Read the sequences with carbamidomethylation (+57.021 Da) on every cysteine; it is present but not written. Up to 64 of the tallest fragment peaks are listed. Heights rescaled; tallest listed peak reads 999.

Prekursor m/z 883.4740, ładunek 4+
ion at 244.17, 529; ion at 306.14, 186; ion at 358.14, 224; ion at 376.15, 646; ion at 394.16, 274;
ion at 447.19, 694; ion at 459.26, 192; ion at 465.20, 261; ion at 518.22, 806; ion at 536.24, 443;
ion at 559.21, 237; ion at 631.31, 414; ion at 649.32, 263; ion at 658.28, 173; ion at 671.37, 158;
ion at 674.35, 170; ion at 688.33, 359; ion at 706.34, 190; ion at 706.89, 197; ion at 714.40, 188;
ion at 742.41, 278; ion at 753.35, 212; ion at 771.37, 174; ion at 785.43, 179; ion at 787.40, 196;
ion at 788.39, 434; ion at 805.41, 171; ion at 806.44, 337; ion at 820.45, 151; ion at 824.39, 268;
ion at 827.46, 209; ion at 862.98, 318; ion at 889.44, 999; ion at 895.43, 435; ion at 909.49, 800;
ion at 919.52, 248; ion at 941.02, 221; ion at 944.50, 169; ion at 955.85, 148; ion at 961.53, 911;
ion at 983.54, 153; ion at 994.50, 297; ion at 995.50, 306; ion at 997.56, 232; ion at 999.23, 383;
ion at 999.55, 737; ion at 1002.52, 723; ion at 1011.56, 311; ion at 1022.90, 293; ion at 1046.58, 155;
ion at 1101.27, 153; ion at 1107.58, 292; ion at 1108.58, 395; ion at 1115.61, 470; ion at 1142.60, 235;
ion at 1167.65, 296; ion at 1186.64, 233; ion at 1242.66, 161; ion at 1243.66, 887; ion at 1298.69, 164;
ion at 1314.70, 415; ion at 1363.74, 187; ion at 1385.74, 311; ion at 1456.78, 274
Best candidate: ETYAALGVPTGSASRAVAIMKAAAGALITNTNSQPK (high)
PTMs: none; Calculated mass: 3529.8563 Da; Error: +3.0 ppm; Explained intensity: 61%; Bonds covered: 18 of 35
Fragment ions: 889.44 -> y(8)+; 961.53 -> y(30)+++; 1243.66 -> y(12)+; 518.22 -> b(5)-H2O+; 909.49 -> y(28)+++; 1002.52 -> y(9)+; 447.19 -> b(4)-H2O+; 376.15 -> b(3)-H2O+; 244.17 -> y(2)+; 1115.61 -> y(10)+; 536.24 -> b(5)+; 788.39 -> y(7)+; 1314.70 -> y(13)+; 631.31 -> b(6)-H2O+; 688.33 -> b(7)-H2O+; 1385.74 -> y(14)+; 1022.90 -> y(32)+++; 1456.78 -> y(15)+; 394.16 -> b(3)+; 649.32 -> b(6)+; 465.20 -> b(4)+; 1186.64 -> y(11)+; 787.40 -> b(8)-H2O+; 459.26 -> y(4)+; 706.34 -> b(7)+; 1363.74 -> y(28)++; 306.14 -> int(YAA); 771.37 -> y(7)-NH3+; 805.41 -> b(8)+; 674.35 -> y(6)+; 1046.58 -> y(33)+++
Probably mixed in: DWQEVLVAASDGTFAR (2+, m/z 882.94): 559.21 -> b(4)+; 753.35 -> y(7)+; 824.39 -> y(8)+; 895.43 -> y(9)+; 994.50 -> y(10)+; 1107.58 -> y(11)+

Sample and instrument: Conditions of this sample: organism: Synechococcus; treatment: cyanophage infection. Protease for the digest: trypsin. How were the spectra acquired? On Q Exactive, using HCD.